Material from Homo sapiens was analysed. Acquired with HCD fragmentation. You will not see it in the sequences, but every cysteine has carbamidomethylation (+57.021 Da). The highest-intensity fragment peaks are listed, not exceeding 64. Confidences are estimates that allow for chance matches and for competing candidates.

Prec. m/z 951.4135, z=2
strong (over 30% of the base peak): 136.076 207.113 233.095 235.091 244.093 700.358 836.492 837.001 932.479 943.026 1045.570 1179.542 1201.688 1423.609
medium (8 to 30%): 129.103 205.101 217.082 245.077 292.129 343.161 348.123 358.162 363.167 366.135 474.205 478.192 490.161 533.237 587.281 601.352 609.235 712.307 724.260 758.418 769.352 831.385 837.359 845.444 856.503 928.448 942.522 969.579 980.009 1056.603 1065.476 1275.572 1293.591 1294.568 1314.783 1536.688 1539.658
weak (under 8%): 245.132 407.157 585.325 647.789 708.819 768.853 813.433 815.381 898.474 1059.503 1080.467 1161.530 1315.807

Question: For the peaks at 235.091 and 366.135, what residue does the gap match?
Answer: Between the peaks lies a gap of 131.044, matching methionine (M), for which the residue mass is 131.040.

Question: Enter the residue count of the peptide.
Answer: 16 residues long.

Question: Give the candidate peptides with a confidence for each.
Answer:
#1 AYQDMDIDKVDELMTD, probability 0.99

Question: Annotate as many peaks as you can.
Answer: 235.091 y2 | 1423.609 b12 | 233.095 int. MT | 207.113 a2 | 136.076 immonium Y | 1179.542 b10 | 244.093 int. QD | 348.123 y3-H2O | 1536.688 b13 | 1294.568 b11 | 837.359 b7 | 366.135 y3 | 478.192 b4 | 712.307 b12(2+) | 724.260 b6 | 205.101 int. MT-CO | 358.162 int. DEL | 217.082 y2-H2O | 1293.591 y11 | 490.161 int. QDMD | 1065.476 y9 | 533.237 y9(2+) | 292.129 int. YQ | 363.167 b3 | 245.077 int. DE | 609.235 b5 | 1275.572 y11-H2O | 1539.658 y13 | 245.132 int. LM | 407.157 int. YQD | 768.853 b13(2+) | 1080.467 b9 | 647.789 b11(2+) | 1161.530 b10-H2O

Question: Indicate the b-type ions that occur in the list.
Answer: b3, b4, b5, b6, b7, b9, b10, b11, b12 and b13.